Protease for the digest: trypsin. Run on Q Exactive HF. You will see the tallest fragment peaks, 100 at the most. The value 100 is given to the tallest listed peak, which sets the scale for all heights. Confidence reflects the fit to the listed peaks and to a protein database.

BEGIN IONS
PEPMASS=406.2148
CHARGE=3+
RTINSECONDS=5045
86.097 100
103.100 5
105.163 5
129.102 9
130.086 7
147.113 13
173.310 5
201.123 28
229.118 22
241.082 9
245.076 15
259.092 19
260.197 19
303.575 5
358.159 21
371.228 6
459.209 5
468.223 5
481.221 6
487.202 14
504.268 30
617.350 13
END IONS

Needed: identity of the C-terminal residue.
K (lysine).

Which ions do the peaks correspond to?
86.097 -> Imm-L/I; 129.102 -> y1-H2O; 130.086 -> y1-NH3; 147.113 -> y1; 201.123 -> a2; 229.118 -> b2; 241.082 -> int(EE-H2O); 245.076 -> int(DE); 259.092 -> int(EE); 260.197 -> y2; 358.159 -> b3; 371.228 -> y3-H2O; 459.209 -> a4; 487.202 -> b4; 504.268 -> y4; 617.350 -> y5

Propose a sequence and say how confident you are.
{"DIEEIIDELK": "secure, 99%"}

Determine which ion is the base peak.
The ion Imm-L/I accounts for m/z 86.097: the immonium ion of leucine or isoleucine.

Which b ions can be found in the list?
b2, b3 and b4.